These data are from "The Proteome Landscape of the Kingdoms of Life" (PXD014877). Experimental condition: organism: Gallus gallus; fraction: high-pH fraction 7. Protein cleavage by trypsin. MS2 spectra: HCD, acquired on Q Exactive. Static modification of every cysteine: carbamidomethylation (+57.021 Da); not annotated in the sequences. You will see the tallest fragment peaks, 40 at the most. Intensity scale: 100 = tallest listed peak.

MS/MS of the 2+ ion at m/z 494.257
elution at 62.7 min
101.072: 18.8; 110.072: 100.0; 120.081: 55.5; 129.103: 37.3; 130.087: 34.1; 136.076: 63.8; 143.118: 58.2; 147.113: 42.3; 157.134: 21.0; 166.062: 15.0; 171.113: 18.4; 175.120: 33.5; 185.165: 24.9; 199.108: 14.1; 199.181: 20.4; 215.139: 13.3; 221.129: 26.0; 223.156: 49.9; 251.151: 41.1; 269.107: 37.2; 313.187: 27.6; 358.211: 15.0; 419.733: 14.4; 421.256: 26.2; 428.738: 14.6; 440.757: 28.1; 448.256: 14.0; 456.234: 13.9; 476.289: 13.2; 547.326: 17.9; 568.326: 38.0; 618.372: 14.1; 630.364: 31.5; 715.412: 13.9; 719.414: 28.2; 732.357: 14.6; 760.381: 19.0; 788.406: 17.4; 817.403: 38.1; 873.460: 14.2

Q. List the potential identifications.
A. MHTAVGPFK [almost certain, 99%]

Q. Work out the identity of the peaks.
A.
110.072,imm(H)
120.081,imm(F)
129.103,y(1)-H2O
130.087,y(1)-NH3
147.113,y(1)
269.107,b(2)
419.733,y(8)-H2O^2
428.738,y(8)^2
448.256,y(4)
547.326,y(5)
618.372,y(6)
719.414,y(7)

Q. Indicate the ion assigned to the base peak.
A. Ion: imm(H). m/z: 110.072. Corresponds to the immonium ion of histidine.